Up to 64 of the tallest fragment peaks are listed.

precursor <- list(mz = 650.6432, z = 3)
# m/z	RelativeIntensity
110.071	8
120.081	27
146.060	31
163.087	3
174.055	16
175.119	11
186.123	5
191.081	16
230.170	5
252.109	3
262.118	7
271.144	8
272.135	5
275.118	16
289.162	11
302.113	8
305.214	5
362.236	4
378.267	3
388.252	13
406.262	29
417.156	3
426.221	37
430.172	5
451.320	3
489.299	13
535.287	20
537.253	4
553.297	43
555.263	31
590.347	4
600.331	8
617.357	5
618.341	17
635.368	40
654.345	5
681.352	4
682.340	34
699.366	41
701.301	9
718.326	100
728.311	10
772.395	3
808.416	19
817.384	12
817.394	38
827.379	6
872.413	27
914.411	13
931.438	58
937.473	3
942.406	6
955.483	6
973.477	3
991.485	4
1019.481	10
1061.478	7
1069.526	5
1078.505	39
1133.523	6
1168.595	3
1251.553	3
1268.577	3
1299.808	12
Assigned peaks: 175.119 -> y1 +R | 289.162 -> y2 +N | 426.221 -> y3 +H | 555.263 -> y4 +E | 718.326 -> y5 +Y | 817.394 -> y6 +V | 931.438 -> y7 +N | 1078.505 -> y8 +F | 1268.577 -> y9 +W[Trp->Kynurenin] | 406.262 -> b1 +[TMTpro]-T | 553.297 -> b2 +M[Oxidation] | 682.340 -> b3 +E | 872.413 -> b4 +W[Trp->Kynurenin] | 1019.481 -> b5 +F | 1133.523 -> b6 +N | 272.135 -> y2-NH3 | 537.253 -> y4-H2O | 701.301 -> y5-NH3 | 914.411 -> y7-NH3 | 1061.478 -> y8-NH3 | 1251.553 -> y9-NH3 | 489.299 -> b2-CH4SO | 535.287 -> b2-H2O | 618.341 -> b3-CH4SO | 808.416 -> b4-CH4SO | 955.483 -> b5-CH4SO | 1069.526 -> b6-CH4SO | 1168.595 -> b7-CH4SO | 378.267 -> a1 | 654.345 -> a3 | 991.485 -> a5 | 252.109 -> internal-HN | 262.118 -> internal-FN | 430.172 -> internal-YEH | 110.071 -> H immonium | 120.081 -> F immonium | 305.214 -> intact tag
Hits:
#1 [TMTpro]-TM[Oxidation]EW[Trp->Kynurenin]FNVYEHNR (confidence 0.90)
PTMs: a TMTpro tag on the N-terminus, oxidation on M2 and oxidation to kynurenine on W4
Mass error: +0.8 ppm
Intensity explained: 70%
Species: Mus musculus
Residues the ladder does not order: none

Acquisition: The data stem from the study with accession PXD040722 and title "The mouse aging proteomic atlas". The sample comes from Mus musculus. Experimental condition: strain: C57BL/6J; genotype: wild type; mixed in run: ages 6, 15, 24 and 30 months. Digestion enzyme: trypsin. Which instrument? Orbitrap Fusion Lumos.